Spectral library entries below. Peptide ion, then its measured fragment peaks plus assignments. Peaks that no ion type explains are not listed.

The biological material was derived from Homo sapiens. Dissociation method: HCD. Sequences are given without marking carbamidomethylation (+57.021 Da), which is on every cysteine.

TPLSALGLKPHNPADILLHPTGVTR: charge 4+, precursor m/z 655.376
110.0710  40 (imm(H)),
171.1127  28 (a2),
173.1283  4 (int. LS-CO),
175.1189  7 (y1),
183.1490  18 (int. PL-CO),
199.1076  23 (b2),
201.1233  4 (int. LS),
211.1439  9 (int. PL),
235.1187  18 (int. PH),
242.1498  4 (int. ALG),
242.1862  2 (int. LK),
251.1498  4 (int. LH),
252.1090  4 (int. HN),
254.1497  6 (int. LSA-H2O),
272.1602  4 (int. LSA),
280.1650  3 (int. PLS-H2O),
284.1238  7 (int. PAD),
294.1809  5 (b3-H2O),
298.1758  7 (int. PLS),
312.1913  11 (b3),
315.6816  8 (y6++),
329.1815  6 (int. SALG),
349.1616  7 (int. PHN),
359.1919  3 (int. TGVT),
369.2127  8 (int. PLSA),
375.2056  3 (y7-H2O++),
381.2125  6 (b4-H2O),
384.2108  8 (y7++),
397.2074  6 (int. PADI),
398.1663  3 (int. NPAD),
399.2232  7 (b4),
432.2560  5 (y4),
442.2652  6 (a5),
452.2494  8 (b5-H2O),
470.2608  5 (b5),
482.2971  4 (int. PLSAL),
510.2922  4 (int. PADIL),
533.3027  9 (y5),
553.8358  3 (y10++),
555.3495  3 (a6),
565.3343  3 (b6-H2O),
583.3438  3 (b6),
612.3443  3 (y6-H2O),
613.3280  3 (y6-NH3),
630.3563  100 (y6),
632.2805  4 (int. PHNPAD),
695.3947  8 (y13++),
756.9091  4 (b15++),
767.4149  30 (y7),
769.7684  4 (y22+++),
813.4518  3 (b16++),
869.4721  8 (y16++),
880.4991  15 (y8),
993.5826  8 (y9),
1106.6655  4 (y10),
1221.6907  3 (y11),
1389.7827  8 (y13)
P(correct): 0.99

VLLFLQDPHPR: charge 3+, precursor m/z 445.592
185.1647  41 (a2),
213.1594  25 (b2),
253.6455  11 (y4++),
255.1451  5 (y2-NH3),
272.1715  26 (y2),
357.1765  6 (int. LQD),
366.1830  5 (y6-H2O++),
366.6753  4 (y6-NH3++),
374.2422  5 (int. LLF),
375.1878  5 (y6++),
409.2306  5 (y3),
431.7289  9 (y7++),
489.2563  4 (y4-NH3),
504.2431  5 (int. FLQD),
505.2638  14 (y8++),
506.2833  100 (y4),
561.8090  6 (y9++),
621.3097  17 (y5),
749.3675  35 (y6),
862.4514  25 (y7),
1009.5206  8 (y8)
P(correct): 0.99

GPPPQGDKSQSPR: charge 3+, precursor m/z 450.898
101.0715  6 (imm(Q)),
127.0869  70 (a2),
155.0817  45 (b2),
158.0925  5 (y1-NH3),
167.1183  4 (int. PP-CO),
175.1194  15 (y1),
186.0876  2 (int. QG),
195.1129  8 (int. PP),
198.1244  4 (int. PQ-CO),
226.1190  32 (int. PQ),
244.1294  9 (int. DK),
252.1348  9 (b3),
255.1454  2 (y2-NH3),
272.1719  2 (y2),
283.1402  7 (int. PQG),
323.1718  24 (int. PPQ),
359.2043  5 (y3),
380.1952  2 (b8-H2O++),
398.1682  4 (int. PQGD),
399.5395  5 (y11+++),
487.2640  2 (y4),
492.7474  6 (y9-H2O++),
493.2411  10 (y9-NH3++),
495.2214  5 (int. PPQGD),
501.7526  6 (y9++),
541.2759  4 (y10-H2O++),
541.7664  2 (y10-NH3++),
550.2789  59 (y10++),
574.2968  5 (y5),
589.8005  5 (y11-H2O++),
590.2938  4 (y11-NH3++),
598.8049  100 (y11++),
702.3896  12 (y6),
817.4157  2 (y7),
874.4372  16 (y8),
985.4690  2 (y9-NH3),
1002.5005  7 (y9),
1099.5552  6 (y10)
P(correct): 0.99

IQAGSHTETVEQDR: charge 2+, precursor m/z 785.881
101.0718  3 (imm(Q)),
110.0722  11 (imm(H)),
175.1199  42 (y1),
200.1041  4 (int. QA),
214.1562  4 (a2),
225.0990  3 (int. SH),
225.1244  14 (b2-NH3),
242.1512  65 (b2),
290.1474  2 (y2),
313.1888  21 (b3),
353.1591  3 (int. AGSH),
370.2095  4 (b4),
418.2064  18 (y3),
457.2423  3 (b5),
547.2520  18 (y4),
548.7589  3 (y9-H2O++),
557.7623  16 (y9++),
566.3066  10 (a6),
576.2941  9 (b6-H2O),
594.3032  17 (b6),
601.2802  7 (y10++),
620.7837  4 (y11-H2O++),
621.2811  4 (y11-NH3++),
629.7913  28 (y11++),
646.3188  12 (y5),
656.3029  29 (y12-H2O++),
665.3082  100 (y12++),
677.3393  3 (b7-H2O),
695.3517  10 (b7),
720.3329  27 (y13-H2O++),
720.8261  60 (y13-NH3++),
729.3372  30 (y13++),
747.3688  25 (y6),
776.8758  64 (precursor-H2O++),
824.3942  9 (b8),
876.4093  33 (y7),
907.4350  3 (b9-H2O),
925.4442  4 (b9),
959.4478  5 (y8-H2O),
977.4579  78 (y8),
1006.4985  3 (b10-H2O),
1024.5128  4 (b10),
1114.5179  46 (y9),
1153.5505  7 (b11),
1201.5498  16 (y10),
1258.5735  36 (y11),
1311.6008  4 (y12-H2O),
1312.5865  3 (y12-NH3),
1329.6097  77 (y12),
1396.6368  8 (b13)
P(correct): 0.99

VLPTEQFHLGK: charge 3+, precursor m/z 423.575
185.1647  100 (a2),
186.1244  11 (y2-H2O),
204.1339  21 (y2),
213.1592  26 (b2),
317.2179  32 (y3),
352.8536  37 (y9+++),
420.7213  10 (y7-H2O++),
454.2815  16 (y4),
476.7475  4 (b8++),
480.2489  14 (y8++),
601.3466  13 (y5),
712.3746  11 (y6-NH3),
729.4029  15 (y6),
840.4388  4 (y7-H2O),
858.4451  30 (y7),
959.4943  38 (y8)
P(correct): 0.99

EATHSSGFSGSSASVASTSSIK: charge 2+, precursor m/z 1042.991
147.1127  5 (y1),
225.0988  2 (int. HS),
239.1139  5 (int. TH),
260.1964  5 (y2),
347.2268  3 (y3),
411.1994  12 (a4),
421.1834  17 (b4-H2O),
434.2604  12 (y4),
439.1932  28 (b4),
498.2294  5 (a5),
508.2172  12 (b5-H2O),
526.2242  18 (b5),
535.3118  10 (y5),
595.2465  12 (b6-H2O),
613.2601  13 (b6),
622.3392  21 (y6),
638.2664  5 (b14-H2O++),
652.2733  5 (b7-H2O),
670.2828  5 (b7),
687.8083  3 (b15-H2O++),
693.3772  23 (y7),
789.3496  5 (a8),
792.4456  9 (y8),
799.3437  9 (b8-H2O),
817.3467  19 (b8),
879.4791  11 (y9),
883.4208  9 (y19-H2O++),
886.3687  10 (b9-H2O),
892.4271  37 (y19++),
904.3830  10 (b9),
942.9528  15 (y20++),
950.5151  9 (y10),
978.4783  5 (y21++),
1030.4264  4 (b11-H2O),
1033.9869  100 (precursor-H2O++),
1037.5469  12 (y11),
1048.4385  4 (b11),
1124.5754  9 (y12),
1181.5979  14 (y13),
1206.5205  4 (b13),
1268.6337  36 (y14),
1293.5436  4 (b14),
1374.6117  10 (b15-H2O),
1392.6194  4 (b15),
1415.6908  12 (y15),
1445.6458  5 (b16-H2O),
1463.6544  9 (b16),
1472.7172  25 (y16),
1559.7639  33 (y17),
1646.7755  41 (y18)
P(correct): 0.99